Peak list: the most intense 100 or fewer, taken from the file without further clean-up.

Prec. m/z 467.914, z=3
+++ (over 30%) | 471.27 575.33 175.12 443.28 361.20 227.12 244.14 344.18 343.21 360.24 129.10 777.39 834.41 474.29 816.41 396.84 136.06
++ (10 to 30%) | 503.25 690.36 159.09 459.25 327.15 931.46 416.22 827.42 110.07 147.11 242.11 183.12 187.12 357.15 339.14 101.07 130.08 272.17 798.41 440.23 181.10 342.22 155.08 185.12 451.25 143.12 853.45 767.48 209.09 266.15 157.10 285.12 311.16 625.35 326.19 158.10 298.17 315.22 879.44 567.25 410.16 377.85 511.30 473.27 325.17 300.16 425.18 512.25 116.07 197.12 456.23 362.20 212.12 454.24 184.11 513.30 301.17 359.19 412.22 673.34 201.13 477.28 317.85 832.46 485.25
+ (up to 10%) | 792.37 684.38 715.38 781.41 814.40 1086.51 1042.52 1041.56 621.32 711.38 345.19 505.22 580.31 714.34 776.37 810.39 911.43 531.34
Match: SRVQPGSDTLWR 0.99
Elemental formula: C60H96N20O19; Theoretical neutral mass: 1400.7161 Da; Intensity explained: 48%; Source protein: Chaperone protein DnaJ 1 (dnaJ1, Q8NNB4); Organism: Corynebacterium glutamicum
Peak annotations: internal PG (155.08); immonium W (159.09); y1 (175.12); y2(2+) (181.10); b2-NH3 (227.12); b2 (244.14); b3-NH3 (326.19); b3 (343.21); y2-NH3 (344.18); internal PGSD (357.15); y2 (361.20); y2 13C (362.20); a4 (443.28); b4-NH3 (454.24); b4 (471.27); y3 (474.29); y4 (575.33); b6 (625.35); y5-NH3 (673.34); y5 (690.36); y6 (777.39); b8-NH3 (810.39); y7-H2O (816.41); b8 (827.42); y7 (834.41); b9-NH3 (911.43); y8 (931.46); b10 (1041.56); y9-NH3 (1042.52)

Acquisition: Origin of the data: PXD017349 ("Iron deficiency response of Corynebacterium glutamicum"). The sample derives from Corynebacterium glutamicum ATCC 13032. The study examines how the soil bacterium Corynebacterium glutamicum adjusts its proteome to iron limitation during growth in glucose minimal medium. Wild-type cells were grown with regular (36 µM) or low (1 µM) iron in biological triplicates, with technical replicates, and harvested in late exponential phase. They were analysed by shotgun nanoLC-MS/MS and SWATH-MS quantification. The protease used was trypsin. Recorded on TripleTOF 6600.